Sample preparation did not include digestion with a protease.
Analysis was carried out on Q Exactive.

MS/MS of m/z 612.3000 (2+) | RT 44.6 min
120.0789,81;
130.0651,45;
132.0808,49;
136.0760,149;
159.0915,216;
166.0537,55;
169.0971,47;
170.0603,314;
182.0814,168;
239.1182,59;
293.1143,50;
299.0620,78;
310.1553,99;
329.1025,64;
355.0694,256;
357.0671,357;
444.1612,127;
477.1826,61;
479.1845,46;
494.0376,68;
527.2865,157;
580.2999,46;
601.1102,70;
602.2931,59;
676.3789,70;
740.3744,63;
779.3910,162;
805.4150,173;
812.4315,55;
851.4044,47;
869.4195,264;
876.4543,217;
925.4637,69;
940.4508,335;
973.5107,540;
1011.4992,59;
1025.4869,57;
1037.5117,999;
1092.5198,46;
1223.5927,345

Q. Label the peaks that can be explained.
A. 182.0814: y1 +Y, 740.3744: y6, 869.4195: y7 +E, 940.4508: y8 +A, 1037.5117: y9 +P, 676.3789: y6-64, 851.4044: y7-18, 876.4543: y8-64, 973.5107: y9-64, 1025.4869: b9-17, 580.2999: prec-64^2+, 1223.5927: prec, 136.0760: imm Y, 159.0915: imm W

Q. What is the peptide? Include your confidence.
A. WPAEM(ox)RVGVY
Match confidence: high, 99%

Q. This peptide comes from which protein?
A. Translocation protein SEC62 (SEC62, Q99442), residues 216 to 225.

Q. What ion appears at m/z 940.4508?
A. The peak at m/z 940.4508 is assigned to y8, which represents the last 8 residues (AEMRVGVY), charge 1+.